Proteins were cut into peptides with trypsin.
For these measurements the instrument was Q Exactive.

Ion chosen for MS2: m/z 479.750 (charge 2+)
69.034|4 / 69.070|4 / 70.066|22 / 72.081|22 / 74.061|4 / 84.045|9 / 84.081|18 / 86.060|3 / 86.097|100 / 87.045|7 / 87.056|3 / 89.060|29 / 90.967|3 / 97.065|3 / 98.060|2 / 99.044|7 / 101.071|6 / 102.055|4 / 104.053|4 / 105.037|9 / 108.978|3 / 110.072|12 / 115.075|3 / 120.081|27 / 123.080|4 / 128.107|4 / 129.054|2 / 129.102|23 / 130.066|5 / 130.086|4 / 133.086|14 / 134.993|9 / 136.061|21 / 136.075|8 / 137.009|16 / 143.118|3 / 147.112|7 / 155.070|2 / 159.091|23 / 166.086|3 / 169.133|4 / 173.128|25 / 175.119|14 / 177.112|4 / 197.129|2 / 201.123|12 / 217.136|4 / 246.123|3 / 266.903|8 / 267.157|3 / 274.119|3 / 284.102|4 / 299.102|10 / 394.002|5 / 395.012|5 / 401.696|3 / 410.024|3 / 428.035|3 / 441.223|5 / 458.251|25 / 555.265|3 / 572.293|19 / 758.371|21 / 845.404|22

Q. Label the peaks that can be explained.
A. 70.07 is imm(P), 86.10 is imm(L/I), 87.06 is imm(N), 159.09 is imm(W), 173.13 is a2, 175.12 is y1, 201.12 is b2, 246.12 is int. SW-CO, 274.12 is int. SW, 441.22 is y3-NH3, 458.25 is y3, 555.27 is y4-NH3, 572.29 is y4, 758.37 is y5, 845.40 is y6

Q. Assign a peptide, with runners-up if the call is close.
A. ISWNPWR
Estimated confidence: 0.99